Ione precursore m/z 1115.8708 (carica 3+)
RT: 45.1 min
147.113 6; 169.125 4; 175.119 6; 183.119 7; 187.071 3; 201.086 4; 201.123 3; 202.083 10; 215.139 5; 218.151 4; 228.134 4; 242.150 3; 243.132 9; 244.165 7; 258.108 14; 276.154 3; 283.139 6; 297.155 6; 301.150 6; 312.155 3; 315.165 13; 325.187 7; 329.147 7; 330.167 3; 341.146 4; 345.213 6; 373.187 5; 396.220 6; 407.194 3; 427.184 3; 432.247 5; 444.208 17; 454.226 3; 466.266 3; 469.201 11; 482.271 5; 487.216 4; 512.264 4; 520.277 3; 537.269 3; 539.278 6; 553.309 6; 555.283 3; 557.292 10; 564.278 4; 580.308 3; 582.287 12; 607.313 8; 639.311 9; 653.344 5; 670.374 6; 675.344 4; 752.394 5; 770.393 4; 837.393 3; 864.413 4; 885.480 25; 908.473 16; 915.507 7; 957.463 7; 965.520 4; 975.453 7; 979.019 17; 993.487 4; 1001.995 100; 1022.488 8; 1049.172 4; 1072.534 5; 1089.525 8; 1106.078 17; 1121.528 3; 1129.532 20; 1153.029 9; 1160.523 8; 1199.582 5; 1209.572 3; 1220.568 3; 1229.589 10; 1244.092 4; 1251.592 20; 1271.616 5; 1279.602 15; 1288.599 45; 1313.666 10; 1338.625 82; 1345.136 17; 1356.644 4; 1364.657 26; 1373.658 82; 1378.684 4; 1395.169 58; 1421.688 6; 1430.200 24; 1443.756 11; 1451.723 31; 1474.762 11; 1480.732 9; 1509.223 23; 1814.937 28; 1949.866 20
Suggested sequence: NSLELLSSMLNTEGKPNHTEDDLTVSLMEK
Chance of being right: 90%
Mods: none | Calculated mass: 3344.6116 Da | Precursor error: -6.3 ppm | Matched intensity: 30%
Matched peaks: 147.113 is y1, 202.083 is b2, 276.154 is y2, 297.155 is b3-H2O, 312.155 is internal SLE-H2O, 315.165 is b3, 330.167 is internal SLE, 407.194 is y3, 427.184 is b4-NH3, 444.208 is b4, 520.277 is y4, 539.278 is b5-H2O, 557.292 is b5, 607.313 is y5, 653.344 is b6-NH3, 670.374 is b6, 957.463 is y17^2, 1089.525 is b20-H2O^2, 1129.532 is y20^2, 1251.592 is y22^2, 1279.602 is y11, 1338.625 is y24^2, 1395.169 is y25^2, 1451.723 is y26^2

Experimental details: Material from Arabidopsis thaliana was analysed. Protease for the digest: trypsin. For these measurements the instrument was Q Exactive.